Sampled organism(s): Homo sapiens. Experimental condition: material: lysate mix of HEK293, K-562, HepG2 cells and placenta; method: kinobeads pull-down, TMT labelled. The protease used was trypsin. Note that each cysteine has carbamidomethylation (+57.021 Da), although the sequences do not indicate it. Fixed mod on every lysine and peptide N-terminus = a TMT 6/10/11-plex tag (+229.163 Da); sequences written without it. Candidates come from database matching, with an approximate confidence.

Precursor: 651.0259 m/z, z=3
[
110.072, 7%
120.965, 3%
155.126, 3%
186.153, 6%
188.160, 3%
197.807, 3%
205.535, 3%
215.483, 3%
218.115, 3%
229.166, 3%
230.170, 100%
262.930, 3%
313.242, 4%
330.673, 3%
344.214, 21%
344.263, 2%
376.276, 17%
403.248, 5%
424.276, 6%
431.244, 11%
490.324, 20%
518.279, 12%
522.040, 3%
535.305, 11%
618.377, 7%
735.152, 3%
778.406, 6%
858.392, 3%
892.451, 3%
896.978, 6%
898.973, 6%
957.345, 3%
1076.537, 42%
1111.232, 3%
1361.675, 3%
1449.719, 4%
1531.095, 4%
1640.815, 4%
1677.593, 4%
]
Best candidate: NSSKPSNCQNK
Confidence in the match: confident, 99%
Modified residues: only the fixed ones; Molecular formula: C72[13C]12H142N21[15N]3O26S; Calculated monoisotopic mass: 1950.0561 Da; Share of listed intensity explained: 68%; Neutral mass: 1950.056 Da; Residues the ladder does not order: P5-S6
Labelled peaks:
- cleaved tag, 230.17
- b_1, 344.21
- y_1, 376.28
- a_2, 403.25
- b_2, 431.24
- y_2, 490.32
- b_3, 518.28
- y_3, 618.38
- y_4, 778.41
- y_5, 892.45
- y_7, 1076.54